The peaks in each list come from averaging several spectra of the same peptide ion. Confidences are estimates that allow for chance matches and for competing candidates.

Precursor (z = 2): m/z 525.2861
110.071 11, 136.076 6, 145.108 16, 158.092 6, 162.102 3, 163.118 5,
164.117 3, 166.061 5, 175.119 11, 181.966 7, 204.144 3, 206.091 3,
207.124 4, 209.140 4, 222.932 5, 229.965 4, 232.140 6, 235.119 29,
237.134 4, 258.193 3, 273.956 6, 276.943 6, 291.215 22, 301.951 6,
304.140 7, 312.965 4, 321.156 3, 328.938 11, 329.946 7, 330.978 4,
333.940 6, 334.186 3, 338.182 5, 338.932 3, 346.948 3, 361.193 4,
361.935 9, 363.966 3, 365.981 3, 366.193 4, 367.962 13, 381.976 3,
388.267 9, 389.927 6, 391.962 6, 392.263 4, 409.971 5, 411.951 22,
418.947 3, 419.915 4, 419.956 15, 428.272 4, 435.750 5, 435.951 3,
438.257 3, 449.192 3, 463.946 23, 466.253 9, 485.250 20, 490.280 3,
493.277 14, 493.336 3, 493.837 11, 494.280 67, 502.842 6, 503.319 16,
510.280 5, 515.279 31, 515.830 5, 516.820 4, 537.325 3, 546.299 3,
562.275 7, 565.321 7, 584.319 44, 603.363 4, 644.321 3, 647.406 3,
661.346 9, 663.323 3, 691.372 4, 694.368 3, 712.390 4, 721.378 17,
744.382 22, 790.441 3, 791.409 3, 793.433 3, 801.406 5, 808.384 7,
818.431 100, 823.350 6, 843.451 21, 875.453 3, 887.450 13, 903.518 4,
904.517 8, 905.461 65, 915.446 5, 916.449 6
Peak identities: Imm-H = 110.071, Imm-Y = 136.076, whole tag = 145.108, y1-NH3+ = 158.092, y1+ = 175.119, a1+ = 204.144, b1+ = 232.140, y2-NH3+ = 321.156, int PHV = 334.186, y2+ = 338.182, y5++ = 361.193, a3+ = 438.257, b3+ = 466.253, y3+ = 485.250, a4+ = 537.325, b4+ = 565.321, y4+ = 584.319, int PHVFY = 644.321, b5+ = 712.390, y5+ = 721.378, y6-NH3+ = 801.406, y6+ = 818.431, b6+ = 875.453
Peptide call: [iTRAQ4plex]-SPHVFYR, probability 99%
Share of listed intensity explained: 30%

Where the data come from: This sample is of Plasmodium falciparum origin. The data were collected using HCD fragmentation.